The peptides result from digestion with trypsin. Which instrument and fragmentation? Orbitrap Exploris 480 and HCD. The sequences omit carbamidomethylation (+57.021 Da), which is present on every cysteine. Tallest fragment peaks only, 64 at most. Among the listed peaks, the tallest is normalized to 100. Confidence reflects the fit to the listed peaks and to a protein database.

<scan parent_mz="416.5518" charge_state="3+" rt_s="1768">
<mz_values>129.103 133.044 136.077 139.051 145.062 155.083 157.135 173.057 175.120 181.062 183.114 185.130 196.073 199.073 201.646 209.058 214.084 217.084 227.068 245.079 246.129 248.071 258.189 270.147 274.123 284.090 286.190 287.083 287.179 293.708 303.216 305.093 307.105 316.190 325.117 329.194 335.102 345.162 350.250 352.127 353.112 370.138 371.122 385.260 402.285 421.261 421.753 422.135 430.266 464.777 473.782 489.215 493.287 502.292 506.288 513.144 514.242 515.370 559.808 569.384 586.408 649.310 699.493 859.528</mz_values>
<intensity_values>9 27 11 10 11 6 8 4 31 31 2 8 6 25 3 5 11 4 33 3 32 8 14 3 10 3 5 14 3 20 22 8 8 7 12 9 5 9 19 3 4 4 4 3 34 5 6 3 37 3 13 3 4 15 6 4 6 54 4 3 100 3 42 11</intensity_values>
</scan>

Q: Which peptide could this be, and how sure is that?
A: EDGSCLALVKR, very high, 99%

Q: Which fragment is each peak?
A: 133.044 -> imm C(cam), 145.062 -> internal GS, 157.135 -> internal LA-CO, 173.057 -> internal DG, 175.120 -> y1, 185.130 -> internal LA, 201.646 -> y3++, 217.084 -> a2, 227.068 -> b2-H2O, 245.079 -> b2, 246.129 -> internal CL-CO, 248.071 -> internal SC, 258.189 -> y4++, 274.123 -> internal CL, 284.090 -> b3-H2O, 286.190 -> y2-NH3, 287.083 -> internal GSC-H2O, 293.708 -> y5++, 303.216 -> y2, 305.093 -> internal GSC, 316.190 -> y8+++, 345.162 -> internal CLA, 350.250 -> y6++, 371.122 -> b4-H2O, 385.260 -> y3-NH3, 402.285 -> y3, 421.753 -> y7-NH3++, 430.266 -> y7++, 464.777 -> y8-H2O++, 473.782 -> y8++, 493.287 -> y9-H2O++, 502.292 -> y9++, 515.370 -> y4, 559.808 -> y10++, 569.384 -> y5-NH3, 586.408 -> y5, 699.493 -> y6, 859.528 -> y7